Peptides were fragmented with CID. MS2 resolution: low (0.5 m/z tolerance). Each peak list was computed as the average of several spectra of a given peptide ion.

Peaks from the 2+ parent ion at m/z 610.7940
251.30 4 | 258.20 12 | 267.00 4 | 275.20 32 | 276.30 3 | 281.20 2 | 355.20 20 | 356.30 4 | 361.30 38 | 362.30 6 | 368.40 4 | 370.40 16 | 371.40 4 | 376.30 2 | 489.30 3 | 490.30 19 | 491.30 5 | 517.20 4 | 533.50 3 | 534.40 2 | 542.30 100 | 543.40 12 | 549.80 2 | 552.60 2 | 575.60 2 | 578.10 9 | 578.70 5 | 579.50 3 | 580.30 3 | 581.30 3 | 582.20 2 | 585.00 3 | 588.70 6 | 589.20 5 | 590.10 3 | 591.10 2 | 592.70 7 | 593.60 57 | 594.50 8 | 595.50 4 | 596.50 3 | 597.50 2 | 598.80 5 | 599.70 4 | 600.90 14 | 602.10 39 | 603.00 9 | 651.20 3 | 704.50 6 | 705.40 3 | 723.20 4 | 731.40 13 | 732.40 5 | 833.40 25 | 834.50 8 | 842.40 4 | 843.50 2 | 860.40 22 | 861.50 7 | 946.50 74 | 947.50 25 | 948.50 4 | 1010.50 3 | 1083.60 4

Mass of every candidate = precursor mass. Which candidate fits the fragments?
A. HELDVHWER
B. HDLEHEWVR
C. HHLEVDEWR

The answer is C.

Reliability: 99%
Identified fragments:
y2	361.30
y3	490.30
y5	704.50
y6	833.40
y7	946.50
y8	1083.60
y8^2	542.30
b2	275.20
b6	731.40
b7	860.40
b7-H2O	842.40
a4	489.30
parent-H2O^2	602.10
y2+i	362.30
y3+i	491.30
y5+i	705.40
b6+i	732.40
y6+i	834.50
b7-H2O+i	843.50
b7+i	861.50
y7+i	947.50